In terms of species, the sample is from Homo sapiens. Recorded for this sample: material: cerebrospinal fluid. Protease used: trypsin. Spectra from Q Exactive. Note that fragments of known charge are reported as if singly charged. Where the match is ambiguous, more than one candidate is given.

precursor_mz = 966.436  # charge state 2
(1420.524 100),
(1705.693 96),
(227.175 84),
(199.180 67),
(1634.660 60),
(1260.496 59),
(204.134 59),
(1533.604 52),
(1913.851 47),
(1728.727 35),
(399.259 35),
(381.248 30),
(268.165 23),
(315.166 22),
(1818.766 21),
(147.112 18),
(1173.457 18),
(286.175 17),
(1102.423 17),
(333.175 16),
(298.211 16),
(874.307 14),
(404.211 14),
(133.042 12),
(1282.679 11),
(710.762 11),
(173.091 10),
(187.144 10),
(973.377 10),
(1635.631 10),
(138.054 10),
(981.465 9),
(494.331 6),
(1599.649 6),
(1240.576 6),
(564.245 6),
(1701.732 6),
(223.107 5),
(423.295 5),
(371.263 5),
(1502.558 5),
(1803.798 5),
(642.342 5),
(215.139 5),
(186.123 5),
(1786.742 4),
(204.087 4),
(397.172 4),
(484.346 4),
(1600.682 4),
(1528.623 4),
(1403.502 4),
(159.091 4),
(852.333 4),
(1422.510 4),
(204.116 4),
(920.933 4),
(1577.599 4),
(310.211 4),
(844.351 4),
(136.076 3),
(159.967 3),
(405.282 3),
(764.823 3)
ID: LLATLC(+57.02)SAEVC(+57.02)QC(+57.02)AEGK and a sodium ion in place of a proton (+21.982 Da), position not fixed by the fragments [90%]
Observed mass: 1930.857 Da
What each peak is: y(12) (1420.524), y(15) (1705.693), b(2) (227.175), a(2) (199.180), y(14) (1634.660), y(11) (1260.496), y(2) (204.134), y(13) (1533.604), b(15) (1728.727), b(4) (399.259), b(4)-18 (381.248), int(LAT-18) (268.165), y(3)-18 (315.166), y(16) (1818.766), y(1) (147.112), y(10) (1173.457), int(LAT) (286.175), y(9) (1102.423), y(3) (333.175), b(3) (298.211), y(4) (404.211), Imm-C(cam) (133.042), y(12)^2 (710.762), int(AT) (173.091), int(TL-28) (187.144), b(9) (981.465), b(5)-18 (494.331), b(11) (1240.576), y(5) (564.245), a(4) (371.263), int(TL) (215.139), y(2)-18 (186.123), y(12)-17 (1403.502), y(7) (852.333), y(15)-18^2 (844.351)